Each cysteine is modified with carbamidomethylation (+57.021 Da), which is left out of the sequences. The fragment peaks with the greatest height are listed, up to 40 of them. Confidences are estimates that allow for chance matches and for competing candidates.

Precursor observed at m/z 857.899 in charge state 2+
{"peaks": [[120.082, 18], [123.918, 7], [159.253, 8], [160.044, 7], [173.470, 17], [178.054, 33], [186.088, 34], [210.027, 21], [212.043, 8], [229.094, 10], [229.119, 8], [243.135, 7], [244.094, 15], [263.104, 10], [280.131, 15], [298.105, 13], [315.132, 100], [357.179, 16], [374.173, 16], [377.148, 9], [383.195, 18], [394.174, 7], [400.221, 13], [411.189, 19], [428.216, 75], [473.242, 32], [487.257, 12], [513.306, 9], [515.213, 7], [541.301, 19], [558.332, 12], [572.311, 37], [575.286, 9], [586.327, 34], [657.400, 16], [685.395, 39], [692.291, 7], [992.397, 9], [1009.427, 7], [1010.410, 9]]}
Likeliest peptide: ANEIIFTSSGTEANNF (confidence 90%)
Elemental formula: C74H111N19O28
Calculated mass: 1713.7846 Da
Explained intensity: 53%
Bonds covered: 6 of 15
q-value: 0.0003
Precursor neutral mass: 1713.783 Da
Cleavage: one end was not made by the enzyme
Order not fixed by the main ion series: A1-N2, F6-A13, N15-F16
Peak labels: 280.131 y2, 394.174 y3, 186.088 b2, 315.132 b3, 428.216 b4, 541.301 b5, 263.104 y2-NH3, 377.148 y3-NH3, 1009.427 y10-H2O, 1010.410 y10-NH3, 298.105 b3-NH3, 411.189 b4-NH3, 400.221 a4, 513.306 a5, 229.094 int. NN, 243.135 int. EI, 244.094 int. NE, 357.179 int. NEI, 120.082 F immonium

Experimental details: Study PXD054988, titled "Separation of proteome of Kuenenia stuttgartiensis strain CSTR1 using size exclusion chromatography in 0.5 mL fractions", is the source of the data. Sample origin: Candidatus Kuenenia stuttgartensis. Sample details: run type: fraction series; strain: CSTR1; material: cell extract; extract: size exclusion fraction F17 (0.5 mL); fraction: F17. The digest was prepared with trypsin. Precursors were fragmented using HCD; instrument: Orbitrap Fusion.